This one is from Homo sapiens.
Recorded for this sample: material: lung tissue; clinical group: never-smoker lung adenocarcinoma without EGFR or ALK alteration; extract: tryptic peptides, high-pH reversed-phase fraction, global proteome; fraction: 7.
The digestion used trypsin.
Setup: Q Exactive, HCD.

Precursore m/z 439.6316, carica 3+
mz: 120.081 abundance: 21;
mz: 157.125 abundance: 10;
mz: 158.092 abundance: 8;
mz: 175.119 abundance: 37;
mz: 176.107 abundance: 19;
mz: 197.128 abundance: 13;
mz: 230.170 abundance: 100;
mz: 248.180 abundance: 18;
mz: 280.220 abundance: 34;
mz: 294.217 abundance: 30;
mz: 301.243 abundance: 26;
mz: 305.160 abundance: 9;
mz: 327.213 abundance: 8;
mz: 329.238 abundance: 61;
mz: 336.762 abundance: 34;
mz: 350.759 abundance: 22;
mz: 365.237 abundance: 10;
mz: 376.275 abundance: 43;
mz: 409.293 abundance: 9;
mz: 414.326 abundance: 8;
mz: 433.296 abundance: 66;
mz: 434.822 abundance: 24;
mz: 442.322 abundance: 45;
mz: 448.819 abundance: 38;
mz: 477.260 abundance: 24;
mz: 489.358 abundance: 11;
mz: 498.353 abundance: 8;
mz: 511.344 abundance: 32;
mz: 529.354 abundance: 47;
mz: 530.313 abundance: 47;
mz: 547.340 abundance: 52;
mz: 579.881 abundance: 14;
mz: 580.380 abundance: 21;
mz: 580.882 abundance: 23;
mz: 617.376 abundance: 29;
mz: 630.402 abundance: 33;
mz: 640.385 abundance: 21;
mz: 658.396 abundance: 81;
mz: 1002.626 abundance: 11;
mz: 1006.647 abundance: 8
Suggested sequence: [TMT6plex]-K[TMT6plex]IPVVFR
Chance of being right: 99%
Mods: a TMT 6/10/11-plex tag on the N-terminus and a TMT 6/10/11-plex tag on K1; Molecular formula: C58[13C]8H111N13[15N]2O12; Theoretical neutral mass: 1315.8746 Da; Precursor mass error: -1.2 ppm; Share of listed intensity explained: 26%; Bond coverage: 5 of 6; Source protein: S-formylglutathione hydrolase (ESD, P10768); Taxon: Homo sapiens; Precursor neutral mass: 1315.873 Da; Residues the ladder does not order: P3-V4
Peak labels:
mz: 120.081 abundance: 21 ann: immonium F;
mz: 157.125 abundance: 10 ann: unknown;
mz: 158.092 abundance: 8 ann: y1-NH3;
mz: 175.119 abundance: 37 ann: y1;
mz: 176.107 abundance: 19 ann: unknown;
mz: 197.128 abundance: 13 ann: unknown;
mz: 230.170 abundance: 100 ann: whole tag;
mz: 248.180 abundance: 18 ann: unknown;
mz: 280.220 abundance: 34 ann: unknown;
mz: 294.217 abundance: 30 ann: b1++;
mz: 301.243 abundance: 26 ann: unknown;
mz: 305.160 abundance: 9 ann: y2-NH3;
mz: 327.213 abundance: 8 ann: unknown;
mz: 329.238 abundance: 61 ann: unknown;
mz: 336.762 abundance: 34 ann: unknown;
mz: 350.759 abundance: 22 ann: b2++;
mz: 365.237 abundance: 10 ann: unknown;
mz: 376.275 abundance: 43 ann: unknown;
mz: 409.293 abundance: 9 ann: unknown;
mz: 414.326 abundance: 8 ann: unknown;
mz: 433.296 abundance: 66 ann: unknown;
mz: 434.822 abundance: 24 ann: unknown;
mz: 442.322 abundance: 45 ann: unknown;
mz: 448.819 abundance: 38 ann: b4++;
mz: 477.260 abundance: 24 ann: unknown;
mz: 489.358 abundance: 11 ann: unknown;
mz: 498.353 abundance: 8 ann: b5++;
mz: 511.344 abundance: 32 ann: unknown;
mz: 529.354 abundance: 47 ann: unknown;
mz: 530.313 abundance: 47 ann: unknown;
mz: 547.340 abundance: 52 ann: unknown;
mz: 579.881 abundance: 14 ann: unknown;
mz: 580.380 abundance: 21 ann: unknown;
mz: 580.882 abundance: 23 ann: unknown;
mz: 617.376 abundance: 29 ann: y5;
mz: 630.402 abundance: 33 ann: unknown;
mz: 640.385 abundance: 21 ann: unknown;
mz: 658.396 abundance: 81 ann: unknown;
mz: 1002.626 abundance: 11 ann: unknown;
mz: 1006.647 abundance: 8 ann: unknown